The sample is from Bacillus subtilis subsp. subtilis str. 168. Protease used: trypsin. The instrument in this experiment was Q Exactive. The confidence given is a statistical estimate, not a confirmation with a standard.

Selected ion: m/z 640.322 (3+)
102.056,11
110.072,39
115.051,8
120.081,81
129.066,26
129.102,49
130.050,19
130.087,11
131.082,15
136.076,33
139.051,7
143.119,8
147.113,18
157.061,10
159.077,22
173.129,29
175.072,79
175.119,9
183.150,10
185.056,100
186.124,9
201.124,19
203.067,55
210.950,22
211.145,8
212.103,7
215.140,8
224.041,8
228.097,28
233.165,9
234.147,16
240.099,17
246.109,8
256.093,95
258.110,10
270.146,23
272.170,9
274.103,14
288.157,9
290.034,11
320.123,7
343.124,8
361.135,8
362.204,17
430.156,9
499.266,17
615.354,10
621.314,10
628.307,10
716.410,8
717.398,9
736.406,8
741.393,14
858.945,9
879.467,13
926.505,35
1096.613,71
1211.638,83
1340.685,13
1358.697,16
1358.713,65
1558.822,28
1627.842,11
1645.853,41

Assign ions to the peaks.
{"147.113": "y1 +K", "234.147": "y2 +S", "362.204": "y4 +GA", "499.266": "y5 +H", "628.307": "y6 +E", "741.393": "y7 +I", "926.505": "y9 +GK", "1096.613": "y11 +GI", "1211.638": "y12 +N(+0.98)", "1358.713": "y13 +F", "736.406": "y14++ +I", "1558.822": "y15 +S", "1645.853": "y16 +S", "858.945": "y17++ +A", "203.067": "b2 +DS", "274.103": "b3 +A", "361.135": "b4 +S", "129.102": "y1-H2O", "130.087": "y1-NH3", "288.157": "y3-NH3", "1340.685": "y13-H2O", "1627.842": "y16-H2O", "185.056": "b2-H2O", "256.093": "b3-H2O", "343.124": "b4-H2O", "430.156": "b5-H2O", "175.072": "a2", "246.109": "a3", "129.066": "internal GA", "131.082": "internal SA-CO", "159.077": "internal SA", "173.129": "internal SI-CO", "186.124": "internal GK", "201.124": "internal SI", "320.123": "internal FN(+0.98)G", "102.056": "immonium E", "110.072": "immonium H", "120.081": "immonium F"}

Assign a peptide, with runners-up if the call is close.
DSASSIFN(+0.98)GIGKIEHGASK, 99%

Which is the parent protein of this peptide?
Iron-sulfur cluster assembly protein SufD (sufD, O32165), residues 325 to 343.

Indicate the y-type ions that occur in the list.
y1, y2, y4, y5, y6, y7, y9, y11, y12, y13, y14, y15, y16 and y17.

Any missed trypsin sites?
Count: 1. Location: after K12.